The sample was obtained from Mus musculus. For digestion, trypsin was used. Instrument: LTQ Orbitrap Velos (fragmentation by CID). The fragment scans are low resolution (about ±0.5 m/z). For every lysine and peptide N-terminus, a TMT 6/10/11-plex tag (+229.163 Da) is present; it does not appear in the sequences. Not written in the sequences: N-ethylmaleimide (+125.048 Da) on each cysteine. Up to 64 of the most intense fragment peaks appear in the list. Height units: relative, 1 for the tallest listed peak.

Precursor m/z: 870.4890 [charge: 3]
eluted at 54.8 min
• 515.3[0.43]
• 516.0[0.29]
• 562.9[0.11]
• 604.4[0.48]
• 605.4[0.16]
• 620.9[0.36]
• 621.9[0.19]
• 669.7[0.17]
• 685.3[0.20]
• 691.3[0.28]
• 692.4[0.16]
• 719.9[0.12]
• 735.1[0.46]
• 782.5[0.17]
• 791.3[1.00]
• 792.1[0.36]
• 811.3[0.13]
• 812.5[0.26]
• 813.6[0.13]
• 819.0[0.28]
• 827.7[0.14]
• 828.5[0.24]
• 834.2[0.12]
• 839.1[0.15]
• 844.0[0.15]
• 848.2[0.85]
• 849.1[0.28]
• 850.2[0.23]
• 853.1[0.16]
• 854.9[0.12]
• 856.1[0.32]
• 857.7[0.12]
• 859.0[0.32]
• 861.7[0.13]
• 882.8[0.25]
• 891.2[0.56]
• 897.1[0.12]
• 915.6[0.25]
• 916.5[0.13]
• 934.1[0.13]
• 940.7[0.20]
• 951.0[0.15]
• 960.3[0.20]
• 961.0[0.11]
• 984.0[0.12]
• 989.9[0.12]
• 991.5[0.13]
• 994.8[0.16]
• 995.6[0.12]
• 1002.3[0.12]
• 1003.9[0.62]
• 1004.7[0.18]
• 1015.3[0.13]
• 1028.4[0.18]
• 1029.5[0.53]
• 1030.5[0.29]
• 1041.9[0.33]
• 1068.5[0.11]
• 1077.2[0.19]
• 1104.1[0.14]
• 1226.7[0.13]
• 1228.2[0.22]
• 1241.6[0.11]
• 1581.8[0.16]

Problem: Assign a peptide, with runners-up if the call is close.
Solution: CKVDPDQVILSHSPMK
Match confidence: almost certain
Next best: none close

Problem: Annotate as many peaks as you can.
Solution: 604.4: y3; 691.3: y4; 828.5: y5; 915.6: y6; 1028.4: y7; 620.9: y9 2+; 1029.5: b4; 1241.6: b6; 735.1: b8 2+; 1581.8: b9; 848.2: b10 2+; 891.2: b11 2+; 960.3: b12 2+; 1003.9: b13 2+; 669.7: b13 3+; 839.1: b10-H2O 2+; 951.0: b12-H2O 2+; 994.8: b13-H2O 2+; 515.3: b4 2+ or y7 2+; 685.3: b7 2+ or y10 2+; 791.3: y12 2+ or b9 2+; 605.4: y3 13C; 692.4: y4 13C; 916.5: y6 13C; 1030.5: b4 13C

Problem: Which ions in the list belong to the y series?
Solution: y3, y4, y5, y6, y7 and y9.

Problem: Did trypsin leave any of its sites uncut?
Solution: 1, C-terminal to K2.

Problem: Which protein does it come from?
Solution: Haloacid dehalogenase-like hydrolase domain-containing 5 (Hdhd5, Q91WM2), residues 109 to 124.